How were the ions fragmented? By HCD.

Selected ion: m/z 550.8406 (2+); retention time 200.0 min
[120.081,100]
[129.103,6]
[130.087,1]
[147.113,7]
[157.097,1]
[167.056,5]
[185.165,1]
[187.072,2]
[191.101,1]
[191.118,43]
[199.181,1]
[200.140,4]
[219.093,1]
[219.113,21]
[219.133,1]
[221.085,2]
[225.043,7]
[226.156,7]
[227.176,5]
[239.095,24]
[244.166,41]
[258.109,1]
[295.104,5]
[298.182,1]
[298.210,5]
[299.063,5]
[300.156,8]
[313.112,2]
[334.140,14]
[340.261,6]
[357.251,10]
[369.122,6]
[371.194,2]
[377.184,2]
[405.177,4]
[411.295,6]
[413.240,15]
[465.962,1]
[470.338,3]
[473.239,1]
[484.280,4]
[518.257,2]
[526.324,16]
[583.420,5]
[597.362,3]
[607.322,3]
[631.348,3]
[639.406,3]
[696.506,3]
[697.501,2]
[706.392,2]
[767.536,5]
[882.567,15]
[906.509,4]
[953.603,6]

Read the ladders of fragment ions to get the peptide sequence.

The neutral mass calculated from the precursor m/z 550.8406 and charge 2+ is 1099.667 Da.

y ladder from the C-terminus, baseline water + proton = 19.018:
y1 147.113: +128.095 = K
y2 244.166: +97.053 = P
y3 357.251: +113.085 = L/I
y4 470.338: +113.087 = L/I
y5 583.420: +113.082 = L/I
y6 696.506: +113.086 = L/I
y7 767.536: +71.030 = A
y8 882.567: +115.031 = D
y9 953.603: +71.036 = A
From the final y ion to the whole peptide (MH+): 147.07 = F

Series: b; read from: N-terminus; start: a proton (1.007):
b2 219.113: +218.106 = a gap (could be A + F, in either order)
b3 334.140: +115.027 = D
b4 405.177: +71.037 = A
b5 518.257: +113.080 = L/I
b6 631.348: +113.091 = L/I

So the match is FADALLIIPK, and its mass works out to 1099.664 Da. Note that the steps do not separate L from I.

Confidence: 99%
Labelled peaks:
147.113,y1
244.166,y2
357.251,y3
470.338,y4
583.420,y5
696.506,y6
767.536,y7
882.567,y8
953.603,y9
219.113,b2
334.140,b3
405.177,b4
518.257,b5
631.348,b6
129.103,y1-H2O
130.087,y1-NH3
226.156,y2-H2O
191.118,a2
377.184,a4
187.072,int AD
199.181,int LL-CO
227.176,int LL
258.109,int ADA
300.156,int DAL
340.261,int LLI
371.194,int ADAL
411.295,int ALLI
413.240,int DALL
120.081,imm. F